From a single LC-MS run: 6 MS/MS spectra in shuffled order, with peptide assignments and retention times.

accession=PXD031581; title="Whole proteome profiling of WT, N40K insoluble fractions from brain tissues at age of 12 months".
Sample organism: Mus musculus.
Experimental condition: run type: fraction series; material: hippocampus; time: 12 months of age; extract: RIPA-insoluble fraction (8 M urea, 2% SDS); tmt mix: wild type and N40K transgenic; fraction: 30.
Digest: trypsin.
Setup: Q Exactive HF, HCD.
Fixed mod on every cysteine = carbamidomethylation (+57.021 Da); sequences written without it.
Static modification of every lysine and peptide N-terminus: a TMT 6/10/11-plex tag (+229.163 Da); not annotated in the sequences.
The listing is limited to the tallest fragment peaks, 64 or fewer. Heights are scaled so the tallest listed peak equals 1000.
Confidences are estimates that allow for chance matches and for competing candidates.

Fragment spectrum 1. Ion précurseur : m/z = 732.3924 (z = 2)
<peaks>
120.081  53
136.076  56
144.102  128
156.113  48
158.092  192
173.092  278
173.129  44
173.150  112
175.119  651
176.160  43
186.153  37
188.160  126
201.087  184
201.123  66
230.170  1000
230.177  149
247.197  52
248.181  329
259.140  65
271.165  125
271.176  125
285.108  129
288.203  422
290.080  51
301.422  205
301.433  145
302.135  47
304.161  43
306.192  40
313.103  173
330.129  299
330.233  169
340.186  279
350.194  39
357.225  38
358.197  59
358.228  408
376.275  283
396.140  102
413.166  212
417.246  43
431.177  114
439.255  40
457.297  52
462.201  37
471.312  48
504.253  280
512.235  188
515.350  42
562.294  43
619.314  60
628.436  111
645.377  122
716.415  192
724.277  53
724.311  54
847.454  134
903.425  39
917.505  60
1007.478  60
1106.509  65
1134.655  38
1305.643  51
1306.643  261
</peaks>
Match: QVSTAMAEEIR
Est. probability: 99%
Peaks accounted for:
<peaks>
120.081  53 (n/a)
136.076  56 (n/a)
144.102  128 (n/a)
156.113  48 (n/a)
158.092  192 (y1-NH3)
173.092  278 (n/a)
173.129  44 (n/a)
173.150  112 (n/a)
175.119  651 (y1)
176.160  43 (n/a)
186.153  37 (n/a)
188.160  126 (n/a)
201.087  184 (n/a)
201.123  66 (n/a)
230.170  1000 (intact tag)
230.177  149 (n/a)
247.197  52 (n/a)
248.181  329 (n/a)
259.140  65 (n/a)
271.165  125 (n/a)
271.176  125 (y2-NH3)
285.108  129 (n/a)
288.203  422 (y2)
290.080  51 (n/a)
301.422  205 (n/a)
301.433  145 (n/a)
302.135  47 (n/a)
304.161  43 (n/a)
306.192  40 (n/a)
313.103  173 (n/a)
330.129  299 (internal AEE)
330.233  169 (a1)
340.186  279 (n/a)
350.194  39 (n/a)
357.225  38 (n/a)
358.197  59 (n/a)
358.228  408 (b1)
376.275  283 (n/a)
396.140  102 (n/a)
413.166  212 (n/a)
417.246  43 (y3)
431.177  114 (n/a)
439.255  40 (n/a)
457.297  52 (b2)
462.201  37 (n/a)
471.312  48 (n/a)
504.253  280 (n/a)
512.235  188 (n/a)
515.350  42 (n/a)
562.294  43 (n/a)
619.314  60 (n/a)
628.436  111 (n/a)
645.377  122 (b4)
716.415  192 (b5)
724.277  53 (n/a)
724.311  54 (n/a)
847.454  134 (b6)
903.425  39 (y8-NH3)
917.505  60 (n/a)
1007.478  60 (y9)
1106.509  65 (n/a)
1134.655  38 (n/a)
1305.643  51 (n/a)
1306.643  261 (n/a)
</peaks>
Elution time: 42.8 minutes

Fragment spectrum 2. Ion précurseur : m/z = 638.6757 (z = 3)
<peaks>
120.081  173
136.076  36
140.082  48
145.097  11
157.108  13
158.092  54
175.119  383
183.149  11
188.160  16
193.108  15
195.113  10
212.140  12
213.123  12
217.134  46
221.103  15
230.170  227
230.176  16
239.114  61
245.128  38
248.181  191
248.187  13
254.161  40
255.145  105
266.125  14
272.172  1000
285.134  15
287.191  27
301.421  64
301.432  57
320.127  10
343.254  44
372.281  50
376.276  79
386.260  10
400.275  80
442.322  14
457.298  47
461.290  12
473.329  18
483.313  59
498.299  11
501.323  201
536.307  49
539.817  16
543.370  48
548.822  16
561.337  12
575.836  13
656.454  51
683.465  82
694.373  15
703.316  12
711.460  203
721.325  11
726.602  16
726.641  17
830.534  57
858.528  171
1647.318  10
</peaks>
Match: GLTPLFHTAM[Oxidation]VGGDPR
Est. probability: 99%
Peaks accounted for:
<peaks>
120.081  173 (imm. F)
136.076  36 (n/a)
140.082  48 (n/a)
145.097  11 (n/a)
157.108  13 (y1-H2O)
158.092  54 (y1-NH3)
175.119  383 (y1)
183.149  11 (n/a)
188.160  16 (n/a)
193.108  15 (n/a)
195.113  10 (n/a)
212.140  12 (n/a)
213.123  12 (n/a)
217.134  46 (n/a)
221.103  15 (internal HT-H2O)
230.170  227 (intact tag)
230.176  16 (n/a)
239.114  61 (internal HT)
245.128  38 (n/a)
248.181  191 (n/a)
248.187  13 (n/a)
254.161  40 (y2-H2O)
255.145  105 (y2-NH3)
266.125  14 (n/a)
272.172  1000 (y2)
285.134  15 (internal FH)
287.191  27 (b1)
301.421  64 (n/a)
301.432  57 (n/a)
320.127  10 (internal TAM[Oxidation])
343.254  44 (n/a)
372.281  50 (a2)
376.276  79 (n/a)
386.260  10 (n/a)
400.275  80 (b2)
442.322  14 (n/a)
457.298  47 (n/a)
461.290  12 (n/a)
473.329  18 (a3)
483.313  59 (b3-H2O)
498.299  11 (b7(2+))
501.323  201 (b3)
536.307  49 (n/a)
539.817  16 (b8-H2O(2+))
543.370  48 (n/a)
548.822  16 (b8(2+))
561.337  12 (n/a)
575.836  13 (n/a)
656.454  51 (n/a)
683.465  82 (a5)
694.373  15 (n/a)
703.316  12 (n/a)
711.460  203 (b5)
721.325  11 (n/a)
726.602  16 (n/a)
726.641  17 (n/a)
830.534  57 (a6)
858.528  171 (b6)
1647.318  10 (n/a)
</peaks>
Elution time: 68.0 minutes

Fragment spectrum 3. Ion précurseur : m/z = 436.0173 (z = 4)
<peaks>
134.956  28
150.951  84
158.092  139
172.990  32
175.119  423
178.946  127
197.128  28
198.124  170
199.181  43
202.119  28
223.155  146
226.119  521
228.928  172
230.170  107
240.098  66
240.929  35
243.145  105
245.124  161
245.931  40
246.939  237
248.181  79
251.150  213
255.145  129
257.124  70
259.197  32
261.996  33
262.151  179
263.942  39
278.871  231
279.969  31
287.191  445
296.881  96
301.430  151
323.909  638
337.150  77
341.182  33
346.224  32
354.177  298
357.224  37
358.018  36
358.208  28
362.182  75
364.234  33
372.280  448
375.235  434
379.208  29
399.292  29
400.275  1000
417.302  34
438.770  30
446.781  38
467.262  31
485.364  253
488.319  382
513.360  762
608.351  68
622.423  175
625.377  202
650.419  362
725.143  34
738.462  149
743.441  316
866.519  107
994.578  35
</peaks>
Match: GLLHPQQLHLLSR
Est. probability: 99%
Peaks accounted for:
<peaks>
134.956  28 (n/a)
150.951  84 (n/a)
158.092  139 (y1-NH3)
172.990  32 (n/a)
175.119  423 (y1)
178.946  127 (n/a)
197.128  28 (n/a)
198.124  170 (internal PQ-CO)
199.181  43 (n/a)
202.119  28 (n/a)
223.155  146 (internal LH-CO)
226.119  521 (internal PQ)
228.928  172 (n/a)
230.170  107 (intact tag)
240.098  66 (n/a)
240.929  35 (n/a)
243.145  105 (n/a)
245.124  161 (y2-NH3)
245.931  40 (n/a)
246.939  237 (n/a)
248.181  79 (n/a)
251.150  213 (internal LH)
255.145  129 (n/a)
257.124  70 (internal QQ)
259.197  32 (a1)
261.996  33 (n/a)
262.151  179 (y2)
263.942  39 (n/a)
278.871  231 (n/a)
279.969  31 (n/a)
287.191  445 (b1)
296.881  96 (n/a)
301.430  151 (n/a)
323.909  638 (n/a)
337.150  77 (n/a)
341.182  33 (n/a)
346.224  32 (n/a)
354.177  298 (internal PQQ)
357.224  37 (y3-H2O)
358.018  36 (n/a)
358.208  28 (y3-NH3)
362.182  75 (n/a)
364.234  33 (internal LLH)
372.280  448 (a2)
375.235  434 (y3)
379.208  29 (internal QLH)
399.292  29 (n/a)
400.275  1000 (b2)
417.302  34 (n/a)
438.770  30 (n/a)
446.781  38 (n/a)
467.262  31 (internal PQQL)
485.364  253 (a3)
488.319  382 (y4)
513.360  762 (b3)
608.351  68 (y5-NH3)
622.423  175 (a4)
625.377  202 (y5)
650.419  362 (b4)
725.143  34 (n/a)
738.462  149 (y6)
743.441  316 (n/a)
866.519  107 (y7)
994.578  35 (y8)
</peaks>
Elution time: 56.8 minutes

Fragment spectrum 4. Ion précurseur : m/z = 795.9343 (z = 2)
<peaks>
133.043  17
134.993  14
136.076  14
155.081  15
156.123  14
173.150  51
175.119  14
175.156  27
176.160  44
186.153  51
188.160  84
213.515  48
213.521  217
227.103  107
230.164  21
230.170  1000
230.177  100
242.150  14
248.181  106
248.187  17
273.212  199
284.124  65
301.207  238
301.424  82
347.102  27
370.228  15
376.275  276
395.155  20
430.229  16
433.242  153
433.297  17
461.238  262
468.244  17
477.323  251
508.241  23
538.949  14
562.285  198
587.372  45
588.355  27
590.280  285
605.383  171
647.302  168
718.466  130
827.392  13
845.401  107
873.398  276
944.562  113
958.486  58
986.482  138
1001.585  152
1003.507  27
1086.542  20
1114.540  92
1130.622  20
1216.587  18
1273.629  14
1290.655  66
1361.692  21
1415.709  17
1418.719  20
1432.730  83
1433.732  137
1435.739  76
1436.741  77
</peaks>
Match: ACEGPELQTK
Est. probability: 99%
Peaks accounted for:
<peaks>
133.043  17 (imm. C(cam))
134.993  14 (n/a)
136.076  14 (n/a)
155.081  15 (internal GP)
156.123  14 (n/a)
173.150  51 (n/a)
175.119  14 (n/a)
175.156  27 (n/a)
176.160  44 (n/a)
186.153  51 (n/a)
188.160  84 (n/a)
213.515  48 (n/a)
213.521  217 (n/a)
227.103  107 (internal PE)
230.164  21 (n/a)
230.170  1000 (intact tag)
230.177  100 (n/a)
242.150  14 (internal LQ)
248.181  106 (n/a)
248.187  17 (n/a)
273.212  199 (a1)
284.124  65 (internal EGP)
301.207  238 (b1)
301.424  82 (n/a)
347.102  27 (internal CEG)
370.228  15 (n/a)
376.275  276 (y1)
395.155  20 (n/a)
430.229  16 (n/a)
433.242  153 (a2)
433.297  17 (n/a)
461.238  262 (b2)
468.244  17 (internal PELQ)
477.323  251 (y2)
508.241  23 (n/a)
538.949  14 (n/a)
562.285  198 (a3)
587.372  45 (y3-H2O)
588.355  27 (y3-NH3)
590.280  285 (b3)
605.383  171 (y3)
647.302  168 (b4)
718.466  130 (y4)
827.392  13 (n/a)
845.401  107 (a6)
873.398  276 (b6)
944.562  113 (y6)
958.486  58 (a7)
986.482  138 (b7)
1001.585  152 (y7)
1003.507  27 (n/a)
1086.542  20 (a8)
1114.540  92 (b8)
1130.622  20 (y8)
1216.587  18 (n/a)
1273.629  14 (y9-NH3)
1290.655  66 (y9)
1361.692  21 (n/a)
1415.709  17 (n/a)
1418.719  20 (n/a)
1432.730  83 (n/a)
1433.732  137 (n/a)
1435.739  76 (n/a)
1436.741  77 (n/a)
</peaks>
Elution time: 32.0 minutes

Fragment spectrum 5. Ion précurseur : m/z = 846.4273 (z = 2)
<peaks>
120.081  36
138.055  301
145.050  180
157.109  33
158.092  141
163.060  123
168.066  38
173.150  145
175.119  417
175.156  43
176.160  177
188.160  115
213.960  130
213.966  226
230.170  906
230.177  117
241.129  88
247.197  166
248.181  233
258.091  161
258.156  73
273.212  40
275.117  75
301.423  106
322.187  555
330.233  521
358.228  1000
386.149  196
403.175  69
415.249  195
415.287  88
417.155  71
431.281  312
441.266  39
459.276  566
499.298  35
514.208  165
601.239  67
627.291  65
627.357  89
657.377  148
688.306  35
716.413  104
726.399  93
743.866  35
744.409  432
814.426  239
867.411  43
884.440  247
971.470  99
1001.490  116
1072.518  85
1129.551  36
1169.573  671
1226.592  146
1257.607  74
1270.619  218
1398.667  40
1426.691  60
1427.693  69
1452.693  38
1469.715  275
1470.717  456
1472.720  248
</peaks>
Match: QTPTSPCQQLM[Oxidation]R
Est. probability: 99%
Peaks accounted for:
<peaks>
120.081  36 (n/a)
138.055  301 (n/a)
145.050  180 (n/a)
157.109  33 (y1-H2O)
158.092  141 (y1-NH3)
163.060  123 (n/a)
168.066  38 (n/a)
173.150  145 (n/a)
175.119  417 (y1)
175.156  43 (n/a)
176.160  177 (n/a)
188.160  115 (n/a)
213.960  130 (n/a)
213.966  226 (n/a)
230.170  906 (intact tag)
230.177  117 (n/a)
241.129  88 (n/a)
247.197  166 (n/a)
248.181  233 (n/a)
258.091  161 (n/a)
258.156  73 (y2-CH4SO)
273.212  40 (n/a)
275.117  75 (n/a)
301.423  106 (n/a)
322.187  555 (n/a)
330.233  521 (a1)
358.228  1000 (b1)
386.149  196 (internal PCQ)
403.175  69 (n/a)
415.249  195 (n/a)
415.287  88 (n/a)
417.155  71 (internal CQQ)
431.281  312 (a2)
441.266  39 (b2-H2O)
459.276  566 (b2)
499.298  35 (y4-CH4SO)
514.208  165 (internal PCQQ)
601.239  67 (n/a)
627.291  65 (internal PCQQL)
627.357  89 (y5-CH4SO)
657.377  148 (b4)
688.306  35 (n/a)
716.413  104 (a5)
726.399  93 (b5-H2O)
743.866  35 (n/a)
744.409  432 (b5)
814.426  239 (parent-CH4SO(2+))
867.411  43 (n/a)
884.440  247 (y7-CH4SO)
971.470  99 (y8-CH4SO)
1001.490  116 (b7)
1072.518  85 (y9-CH4SO)
1129.551  36 (b8)
1169.573  671 (y10-CH4SO)
1226.592  146 (n/a)
1257.607  74 (b9)
1270.619  218 (y11-CH4SO)
1398.667  40 (n/a)
1426.691  60 (n/a)
1427.693  69 (n/a)
1452.693  38 (n/a)
1469.715  275 (n/a)
1470.717  456 (n/a)
1472.720  248 (n/a)
</peaks>
Elution time: 26.0 minutes

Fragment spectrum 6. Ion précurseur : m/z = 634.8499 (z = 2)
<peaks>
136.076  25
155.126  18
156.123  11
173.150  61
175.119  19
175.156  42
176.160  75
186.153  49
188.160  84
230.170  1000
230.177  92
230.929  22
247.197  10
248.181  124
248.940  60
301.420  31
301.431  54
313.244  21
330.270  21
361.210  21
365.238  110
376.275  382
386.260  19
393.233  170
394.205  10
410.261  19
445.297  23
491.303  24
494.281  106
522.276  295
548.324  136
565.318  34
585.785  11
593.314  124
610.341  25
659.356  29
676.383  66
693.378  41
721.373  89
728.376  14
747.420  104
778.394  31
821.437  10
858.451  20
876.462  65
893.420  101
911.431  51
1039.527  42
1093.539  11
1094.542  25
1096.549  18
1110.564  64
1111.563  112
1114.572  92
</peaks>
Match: YEAQGDK
Est. probability: 99%
Peaks accounted for:
<peaks>
136.076  25 (imm. Y)
155.126  18 (n/a)
156.123  11 (n/a)
173.150  61 (n/a)
175.119  19 (n/a)
175.156  42 (n/a)
176.160  75 (n/a)
186.153  49 (n/a)
188.160  84 (n/a)
230.170  1000 (intact tag)
230.177  92 (n/a)
230.929  22 (n/a)
247.197  10 (n/a)
248.181  124 (n/a)
248.940  60 (n/a)
301.420  31 (n/a)
301.431  54 (n/a)
313.244  21 (n/a)
330.270  21 (n/a)
361.210  21 (n/a)
365.238  110 (a1)
376.275  382 (y1)
386.260  19 (n/a)
393.233  170 (b1)
394.205  10 (n/a)
410.261  19 (n/a)
445.297  23 (n/a)
491.303  24 (y2)
494.281  106 (a2)
522.276  295 (b2)
548.324  136 (y3)
565.318  34 (a3)
585.785  11 (n/a)
593.314  124 (b3)
610.341  25 (n/a)
659.356  29 (y4-NH3)
676.383  66 (y4)
693.378  41 (a4)
721.373  89 (b4)
728.376  14 (n/a)
747.420  104 (y5)
778.394  31 (b5)
821.437  10 (n/a)
858.451  20 (y6-H2O)
876.462  65 (y6)
893.420  101 (b6)
911.431  51 (n/a)
1039.527  42 (n/a)
1093.539  11 (n/a)
1094.542  25 (n/a)
1096.549  18 (n/a)
1110.564  64 (n/a)
1111.563  112 (n/a)
1114.572  92 (n/a)
</peaks>
Elution time: 20.7 minutes